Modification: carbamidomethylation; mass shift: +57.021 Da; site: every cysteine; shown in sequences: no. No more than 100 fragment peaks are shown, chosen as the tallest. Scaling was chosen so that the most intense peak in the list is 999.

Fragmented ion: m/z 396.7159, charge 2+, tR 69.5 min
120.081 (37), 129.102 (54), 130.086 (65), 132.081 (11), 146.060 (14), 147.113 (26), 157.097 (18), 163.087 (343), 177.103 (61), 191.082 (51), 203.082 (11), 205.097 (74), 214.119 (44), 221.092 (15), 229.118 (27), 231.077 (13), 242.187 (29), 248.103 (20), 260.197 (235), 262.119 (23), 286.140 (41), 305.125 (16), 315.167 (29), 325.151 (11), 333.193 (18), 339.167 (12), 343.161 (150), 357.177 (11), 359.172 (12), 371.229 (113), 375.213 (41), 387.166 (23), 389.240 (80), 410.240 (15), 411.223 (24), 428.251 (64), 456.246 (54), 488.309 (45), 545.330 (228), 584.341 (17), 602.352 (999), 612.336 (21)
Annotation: y1 (147.11), y2 (260.20), y3 (389.24), y4 (488.31), y5 (545.33), y6 (602.35), b1 (191.08), b2 (248.10), b3 (305.13), y1-H2O (129.10), y1-NH3 (130.09), y2-H2O (242.19), y3-H2O (371.23), y6-H2O (584.34), a1 (163.09), GV internal (157.10), GGV internal (214.12), VE internal (229.12), GVE internal (286.14), GGVE internal (343.16), F immonium (120.08)
Sequence: [Carbamyl]-FGGVELK, probable, 85%
Mods: carbamylation on the N-terminus | Calculated monoisotopic mass: 791.4178 Da | Neutral mass: 791.417 Da

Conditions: The specimen is from Dehalococcoides mccartyi CBDB1. Recorded for this sample: strain: CBDB1; material: cells; medium: carbonate-buffered synthetic medium with acetate, hydrogen and 1,2,3-trichlorobenzene. Enzymatic digestion was performed using trypsin.